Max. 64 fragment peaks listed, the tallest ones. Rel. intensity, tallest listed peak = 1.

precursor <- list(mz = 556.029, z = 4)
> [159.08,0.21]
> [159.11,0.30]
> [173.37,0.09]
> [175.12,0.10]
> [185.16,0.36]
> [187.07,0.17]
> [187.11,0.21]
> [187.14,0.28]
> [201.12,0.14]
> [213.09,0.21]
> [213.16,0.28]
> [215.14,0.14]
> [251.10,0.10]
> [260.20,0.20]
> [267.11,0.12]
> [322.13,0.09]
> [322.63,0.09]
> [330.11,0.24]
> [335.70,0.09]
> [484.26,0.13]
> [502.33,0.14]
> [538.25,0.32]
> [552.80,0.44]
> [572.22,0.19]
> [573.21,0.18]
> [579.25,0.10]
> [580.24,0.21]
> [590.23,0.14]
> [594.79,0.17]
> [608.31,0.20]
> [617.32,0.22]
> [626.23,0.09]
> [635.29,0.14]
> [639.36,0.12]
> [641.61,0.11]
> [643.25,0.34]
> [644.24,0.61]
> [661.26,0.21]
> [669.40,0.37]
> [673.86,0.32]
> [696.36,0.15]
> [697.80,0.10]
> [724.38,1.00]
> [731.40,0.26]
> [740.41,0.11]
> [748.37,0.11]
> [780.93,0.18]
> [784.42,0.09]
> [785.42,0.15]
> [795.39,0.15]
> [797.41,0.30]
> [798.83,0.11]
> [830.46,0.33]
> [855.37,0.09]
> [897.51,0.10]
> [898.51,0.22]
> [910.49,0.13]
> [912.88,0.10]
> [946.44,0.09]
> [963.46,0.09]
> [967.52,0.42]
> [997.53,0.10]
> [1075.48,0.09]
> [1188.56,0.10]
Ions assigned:
260.20  y2 +LK
187.14  y3^2 +L
502.33  y4 +E
731.40  y6 +ND
830.46  y7 +V
967.52  y8 +H
484.26  y8^2
552.80  y9^2 +H
617.32  y10^2 +E
673.86  y11^2 +I
724.38  y12^2 +T
780.93  y13^2 +L
590.23  b5
661.26  b6 +A
608.31  y10-H2O^2
330.11  b3-NH3
572.22  b5-H2O
643.25  b6-H2O
644.24  b6-NH3
215.14  int. LT
267.11  int. EH
Interpretation: QAM(ox)ENALTIEHHVNDELLK, very strong
Formula: C94H153N27O33S; Calculated monoisotopic mass: 2220.0845 Da; Backbone bonds with an ion: 12 of 18; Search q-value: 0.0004; Order not shown by the fragments: Q1-N5, N14-D15, L18-K19

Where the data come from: The protein sample was treated with trypsin for digestion. Instrument: LTQ Orbitrap Velos, HCD.